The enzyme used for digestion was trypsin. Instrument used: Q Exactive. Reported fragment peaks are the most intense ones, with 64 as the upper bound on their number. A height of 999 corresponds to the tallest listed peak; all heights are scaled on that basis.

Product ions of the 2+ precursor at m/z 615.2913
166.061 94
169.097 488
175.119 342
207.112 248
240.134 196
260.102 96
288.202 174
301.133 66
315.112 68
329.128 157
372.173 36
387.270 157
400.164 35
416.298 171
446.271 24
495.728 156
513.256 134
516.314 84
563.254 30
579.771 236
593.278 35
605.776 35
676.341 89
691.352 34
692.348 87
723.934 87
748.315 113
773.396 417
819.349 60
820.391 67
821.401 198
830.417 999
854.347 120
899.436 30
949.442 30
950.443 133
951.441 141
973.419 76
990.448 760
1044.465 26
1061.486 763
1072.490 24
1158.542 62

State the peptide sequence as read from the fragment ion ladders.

Precursor m/z 615.2913 at 2+ works out to 1228.568 Da neutral mass.

y ions: C-terminus first, starting mass water plus a proton (19.018):
y1 175.119: +156.101 = R
y2 288.202: +113.083 = L/I
y3 387.270: +99.068 = V
y4 516.314: +129.044 = E
y5 676.341: +160.027 = C(+57.02)
y6 773.396: +97.055 = P
y7 830.417: +57.021 = G
y8 990.448: +160.031 = C(+57.02)
y9 1061.486: +71.038 = A
y10 1158.542: +97.056 = P
Mass difference, last y ion to MH+: 71.03 = A

b ladder, starting at 1.007 for a proton, read from the N-terminus:
b2 169.097: +168.090 = possibly A + P (order not shown)
b3 240.134: +71.037 = A
b4 400.164: +160.030 = C(+57.02)

The peptide APAC[Carbamidomethyl]GPC[Carbamidomethyl]EVLR is the match, with a theoretical mass of 1228.569 Da. Caveat: nothing in these steps tells L from I.

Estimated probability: 0.99
Peak identities: 169.10 = b_2; 175.12 = y_1; 240.13 = b_3; 288.20 = y_2; 315.11 = int. C[Carbamidomethyl]GP; 329.13 = int. PAC[Carbamidomethyl]; 387.27 = y_3; 400.16 = b_4; 495.73 = y_8^2; 516.31 = y_4; 579.77 = y_10^2; 676.34 = y_5; 773.40 = y_6; 830.42 = y_7; 973.42 = y_8-NH3; 990.45 = y_8; 1044.47 = y_9-NH3; 1061.49 = y_9; 1158.54 = y_10